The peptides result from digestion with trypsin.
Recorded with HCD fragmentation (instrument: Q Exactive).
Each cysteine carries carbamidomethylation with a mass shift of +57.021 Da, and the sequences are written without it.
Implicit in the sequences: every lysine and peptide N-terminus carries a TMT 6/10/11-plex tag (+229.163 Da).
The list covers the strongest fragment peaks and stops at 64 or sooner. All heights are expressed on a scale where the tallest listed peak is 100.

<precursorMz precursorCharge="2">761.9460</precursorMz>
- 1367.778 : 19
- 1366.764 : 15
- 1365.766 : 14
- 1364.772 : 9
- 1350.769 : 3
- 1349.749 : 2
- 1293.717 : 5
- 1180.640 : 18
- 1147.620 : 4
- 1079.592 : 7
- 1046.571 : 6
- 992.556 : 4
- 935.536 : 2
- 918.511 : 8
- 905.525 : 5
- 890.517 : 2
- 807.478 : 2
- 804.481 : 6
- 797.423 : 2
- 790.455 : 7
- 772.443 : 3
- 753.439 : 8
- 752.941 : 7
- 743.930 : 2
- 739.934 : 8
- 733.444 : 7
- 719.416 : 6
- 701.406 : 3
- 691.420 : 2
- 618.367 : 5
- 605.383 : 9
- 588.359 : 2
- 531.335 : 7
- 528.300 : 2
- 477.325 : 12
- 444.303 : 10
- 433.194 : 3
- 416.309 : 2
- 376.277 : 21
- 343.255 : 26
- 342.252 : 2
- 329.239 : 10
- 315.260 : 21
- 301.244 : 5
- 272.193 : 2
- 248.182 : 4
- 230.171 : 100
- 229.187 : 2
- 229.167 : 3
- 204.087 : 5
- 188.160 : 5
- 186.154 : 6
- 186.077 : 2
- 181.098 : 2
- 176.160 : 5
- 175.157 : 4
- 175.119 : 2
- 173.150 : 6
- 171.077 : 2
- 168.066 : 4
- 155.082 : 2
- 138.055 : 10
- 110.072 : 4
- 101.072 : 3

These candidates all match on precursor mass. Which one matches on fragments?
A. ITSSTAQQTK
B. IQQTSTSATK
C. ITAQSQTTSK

A
Per candidate, the matched b and y ions number 18 for A, 6 for B and 6 for C.

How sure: very high, 99%
Fragment annotation: imm(Q) 101.072 | intact tag 230.171 | a1+ 315.260 | b1+ 343.255 | y1+ 376.277 | a2+ 416.309 | b2+ 444.303 | y2+ 477.325 | b3+ 531.335 | y3-NH3+ 588.359 | y3+ 605.383 | b4+ 618.367 | a5+ 691.420 | b5-H2O+ 701.406 | b5+ 719.416 | y4+ 733.444 | precursor-H2O++ 752.941 | precursor-NH3++ 753.439 | b6-H2O+ 772.443 | b6+ 790.455 | y5+ 804.481 | a7+ 890.517 | y6+ 905.525 | b7+ 918.511 | y7+ 992.556 | b8+ 1046.571 | y8+ 1079.592 | b9+ 1147.620 | y9+ 1180.640